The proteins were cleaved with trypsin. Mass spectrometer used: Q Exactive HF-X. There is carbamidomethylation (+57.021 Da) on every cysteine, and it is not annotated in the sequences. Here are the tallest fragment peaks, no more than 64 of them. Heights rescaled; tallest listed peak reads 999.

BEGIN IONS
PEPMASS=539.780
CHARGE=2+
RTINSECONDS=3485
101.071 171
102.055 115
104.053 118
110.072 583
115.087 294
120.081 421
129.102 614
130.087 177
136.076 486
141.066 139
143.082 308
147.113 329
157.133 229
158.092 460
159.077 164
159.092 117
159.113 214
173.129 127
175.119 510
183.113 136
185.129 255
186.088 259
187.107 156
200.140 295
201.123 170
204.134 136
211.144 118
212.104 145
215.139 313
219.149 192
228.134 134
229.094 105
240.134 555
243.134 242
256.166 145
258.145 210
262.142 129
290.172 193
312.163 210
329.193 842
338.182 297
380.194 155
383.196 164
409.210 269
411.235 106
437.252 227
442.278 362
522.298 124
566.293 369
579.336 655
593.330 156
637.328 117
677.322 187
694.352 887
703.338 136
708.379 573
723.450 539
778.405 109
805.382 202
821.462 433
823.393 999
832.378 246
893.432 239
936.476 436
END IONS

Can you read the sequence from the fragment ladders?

The precursor has m/z 539.780 and charge 2+, which gives a neutral mass of 1077.545 Da.

Series: y; read from: C-terminus; start: water plus a proton (19.018):
y1 175.119: +156.101 = R
y2 338.182: +163.063 = Y
y3 437.252: +99.070 = V
y4 566.293: +129.041 = E
y5 694.352: +128.059 = Q
y6 823.393: +129.041 = E
y7 936.476: +113.083 = L/I
How far from the last y ion to MH+? 142.08 = a gap consistent with A + A

b ladder, starting at 1.007 for a proton, read from the N-terminus:
b2 143.082: +142.075 = a gap consistent with A + A
b3 256.166: +113.084 = L/I

These steps get as far as <142.075>LEQEVYR, leaving the gaps open. Any L could be I.

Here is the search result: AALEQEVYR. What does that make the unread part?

142.075 Da is AA, whose residues add up to 142.074.
The peptide's calculated mass is 1077.545 Da.

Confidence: 99%
Fragment ions: y6+ 823.393, y5+ 694.352, y1+ 175.119, immonium Y 136.076, y1-NH3+ 158.092, y7+ 936.476, y4+ 566.293, b2+ 143.082, y2+ 338.182, a2+ 115.087, y3+ 437.252, y6-H2O+ 805.382, y5-NH3+ 677.322, immonium Q 101.071, b3+ 256.166, immonium E 102.055